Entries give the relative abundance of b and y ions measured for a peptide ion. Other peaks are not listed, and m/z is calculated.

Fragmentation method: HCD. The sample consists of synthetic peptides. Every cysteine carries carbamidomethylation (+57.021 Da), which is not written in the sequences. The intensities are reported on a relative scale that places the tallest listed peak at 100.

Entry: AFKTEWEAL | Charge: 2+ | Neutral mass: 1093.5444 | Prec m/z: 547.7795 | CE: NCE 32
                       MZ    relative abundance (%)                assignment
                  132.102                       100                        y1
                  203.139                        75                        y2
                  219.113                        11                        b2
                  347.208                         7                        b3
                  382.192                         6                      b6²⁺
                  446.714                         9                      b7²⁺
                  448.255                        10                        b4
                  577.298                        21                        b5
                  763.377                        38                        b6
                  876.446                        25                        y7
                  892.420                        44                        b7
                  963.457                        16                        b8
                 1023.515                         3                        y8
END

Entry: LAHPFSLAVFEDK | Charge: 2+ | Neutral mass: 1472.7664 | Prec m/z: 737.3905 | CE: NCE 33
                       MZ    relative abundance (%)                assignment
                  147.113                        10                        y1
                  185.128                         2                        b2
                  262.140                        25                        y2
                  322.187                       100                        b3
                  391.182                         6                        y3
                  419.240                         4                        b4
                  538.251                        23                        y4
                  566.309                         2                        b5
                  576.800                         8                     y10²⁺
                  637.319                        11                        y5
                  645.330                        15                     y11²⁺
                  653.341                         3                        b6
                  680.848                         1                     y12²⁺
                  708.356                         8                        y6
                  766.425                         2                        b7
                  821.440                         4                        y7
                  837.462                         7                        b8
                  908.472                         9                        y8
                  936.530                         6                        b9
                 1055.541                         8                        y9
                 1083.599                         2                       b10
                 1152.594                        53                       y10
                 1212.641                         1                       b11
END

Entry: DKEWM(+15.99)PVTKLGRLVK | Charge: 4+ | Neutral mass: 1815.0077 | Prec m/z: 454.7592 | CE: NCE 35
                       MZ    relative abundance (%)                assignment
                  147.113                        42                        y1
                  187.090                         4                      b3²⁺
                  244.129                        10                        b2
                  246.181                         6                        y2
                  280.129                         3                      b4²⁺
                  305.543                         2                      y8³⁺
                  343.240                         9                      y6²⁺
                  353.647                        11                      b5²⁺
                  359.265                         3                        y3
                  370.917                        18                     y10³⁺
                  373.172                        14                        b3
                  407.287                        14                      y7²⁺
                  419.929                         2                     y11³⁺
                  457.811                        56                      y8²⁺
                  481.955                         2                     y12³⁺
                  507.345                        22                      y9²⁺
                  515.366                         2                        y4
                  555.872                       100                     y10²⁺
                  559.251                        28                        b4
                  572.388                        36                        y5
                  629.389                        13                     y11²⁺
                  685.472                        61                        y6
                  706.286                        14                        b5
                  813.567                        15                        y7
                  914.615                        35                        y8
                 1013.683                         5                        y9
END

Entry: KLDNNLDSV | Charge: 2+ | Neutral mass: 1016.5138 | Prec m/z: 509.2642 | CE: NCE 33
                       MZ    relative abundance (%)                assignment
                  118.086                        62                        y1
                  205.118                       100                        y2
                  242.186                         7                        b2
                  293.153                         5                      b5²⁺
                  320.145                         4                        y3
                  349.695                         2                      b6²⁺
                  357.213                        17                        b3
                  450.725                         2                      b8²⁺
                  471.256                        13                        b4
                  585.299                        47                        b5
                  698.383                        28                        b6
                  813.410                        62                        b7
                  900.442                        14                        b8
END

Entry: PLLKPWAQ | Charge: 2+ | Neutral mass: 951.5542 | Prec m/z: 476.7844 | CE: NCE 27
                       MZ    relative abundance (%)                assignment
                  147.076                        43                        y1
                  211.144                        53                        b2
                  218.114                        16                        y2
                  324.228                        12                        b3
                  368.231                         3                      b6²⁺
                  403.750                        11                      b7²⁺
                  404.193                         2                        y3
                  452.323                        12                        b4
                  501.246                        57                        y4
                  629.341                        24                        y5
                  735.455                        11                        b6
                  742.425                       100                        y6
                  806.492                        32                        b7
                  855.509                        42                        y7
END

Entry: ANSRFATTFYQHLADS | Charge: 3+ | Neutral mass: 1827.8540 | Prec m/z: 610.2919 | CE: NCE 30
                       MZ    relative abundance (%)                assignment
                  106.050                        94                        y1
                  186.087                        24                        b2
                  221.077                        89                        y2
                  417.193                        13                      y7²⁺
                  490.727                         7                      y8²⁺
                  498.749                        11                      b9²⁺
                  542.257                        97                        y5
                  580.280                         7                     b10²⁺
                  647.326                        57                        b6
                  670.315                        27                        y6
                  712.839                        75                     b12²⁺
                  748.374                        57                        b7
                  769.381                        55                     b13²⁺
                  804.900                        42                     b14²⁺
                  822.394                        21                     y14²⁺
                  833.379                        96                        y7
                  849.421                       100                        b8
                  862.413                        76                     b15²⁺
                  980.447                        47                        y8
                  996.490                        46                        b9
                 1081.495                        14                        y9
                 1159.553                        11                       b10
                 1287.612                        35                       b11
END

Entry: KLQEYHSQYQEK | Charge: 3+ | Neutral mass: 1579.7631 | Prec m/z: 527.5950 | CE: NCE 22
                       MZ    relative abundance (%)                assignment
                  147.113                        10                        y1
                  242.186                         6                        b2
                  391.688                        10                      y6²⁺
                  400.208                        35                      b6²⁺
                  443.725                        16                      b7²⁺
                  460.217                         6                      y7²⁺
                  499.287                        29                        b4
                  507.754                        10                      b8²⁺
                  541.749                        97                      y8²⁺
                  567.277                        10                        y4
                  589.285                         6                      b9²⁺
                  606.270                         6                      y9²⁺
                  653.315                        10                     b10²⁺
                  662.351                         3                        b5
                  670.299                        39                     y10²⁺
                  695.336                         6                        y5
                  717.836                        29                     b11²⁺
                  726.841                       100                     y11²⁺
                  782.368                        29                        y6
END

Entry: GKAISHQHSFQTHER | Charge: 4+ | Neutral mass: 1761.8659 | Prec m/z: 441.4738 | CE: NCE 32
                       MZ    relative abundance (%)                assignment
                  175.119                        48                        y1
                  186.124                        44                        b2
                  221.114                        16                      y3²⁺
                  257.161                        14                        b3
                  271.638                        10                      y4²⁺
                  304.162                        24                        y2
                  347.834                         3                      y8³⁺
                  436.206                        26                     y10³⁺
                  441.220                        87                        y3
                  452.717                        23                      y7²⁺
                  465.217                        44                     y11³⁺
                  473.746                         5                      b9²⁺
                  502.911                        31                     y12³⁺
                  521.247                        52                      y8²⁺
                  526.590                        53                     y13³⁺
                  542.268                        68                        y4
                  547.281                         6                     b10²⁺
                  585.276                        16                      y9²⁺
                  594.336                        10                        b6
                  611.310                         3                     b11²⁺
                  653.805                        17                     y10²⁺
                  670.327                        34                        y5
                  697.321                       100                     y11²⁺
                  753.863                         4                     y12²⁺
                  817.395                        29                        y6
                  904.427                        41                        y7
                 1041.486                        31                        y8
                 1169.545                        10                        y9
END